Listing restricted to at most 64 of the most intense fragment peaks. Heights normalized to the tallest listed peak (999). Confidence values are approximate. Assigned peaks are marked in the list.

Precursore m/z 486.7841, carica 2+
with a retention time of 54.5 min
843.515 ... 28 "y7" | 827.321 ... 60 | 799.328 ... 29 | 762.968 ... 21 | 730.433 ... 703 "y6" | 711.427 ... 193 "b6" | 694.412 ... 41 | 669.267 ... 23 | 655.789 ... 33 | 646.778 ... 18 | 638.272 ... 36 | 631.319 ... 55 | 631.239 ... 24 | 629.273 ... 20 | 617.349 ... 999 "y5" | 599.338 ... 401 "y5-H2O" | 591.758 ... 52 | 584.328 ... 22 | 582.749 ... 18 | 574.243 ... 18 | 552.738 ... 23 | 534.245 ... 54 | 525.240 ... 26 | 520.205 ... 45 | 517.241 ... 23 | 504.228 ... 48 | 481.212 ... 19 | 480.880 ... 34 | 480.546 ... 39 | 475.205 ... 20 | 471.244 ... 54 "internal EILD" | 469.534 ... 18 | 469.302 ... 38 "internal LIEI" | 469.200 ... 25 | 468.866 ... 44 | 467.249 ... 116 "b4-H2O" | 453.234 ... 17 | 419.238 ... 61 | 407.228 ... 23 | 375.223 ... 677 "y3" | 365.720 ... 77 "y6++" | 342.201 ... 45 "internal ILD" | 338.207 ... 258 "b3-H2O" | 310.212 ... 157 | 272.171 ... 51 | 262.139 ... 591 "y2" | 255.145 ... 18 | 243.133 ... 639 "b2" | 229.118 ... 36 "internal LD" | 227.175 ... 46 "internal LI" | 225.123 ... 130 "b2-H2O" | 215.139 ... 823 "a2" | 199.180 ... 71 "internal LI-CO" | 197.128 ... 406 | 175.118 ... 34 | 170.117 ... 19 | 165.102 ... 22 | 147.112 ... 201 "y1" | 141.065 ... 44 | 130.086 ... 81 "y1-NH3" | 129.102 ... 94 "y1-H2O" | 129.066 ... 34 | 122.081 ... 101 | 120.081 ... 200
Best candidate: ELIEILDK
Probability correct: 99%
PTMs: none | Matched intensity: 75% | Observed mass: 971.554 Da

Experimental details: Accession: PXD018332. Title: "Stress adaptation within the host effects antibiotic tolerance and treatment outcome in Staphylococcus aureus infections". The sample is from Staphylococcus aureus. Sample details: extract: insoluble protein fraction, trypsin digest. The sample was digested using trypsin. Note that the instrument was Q Exactive.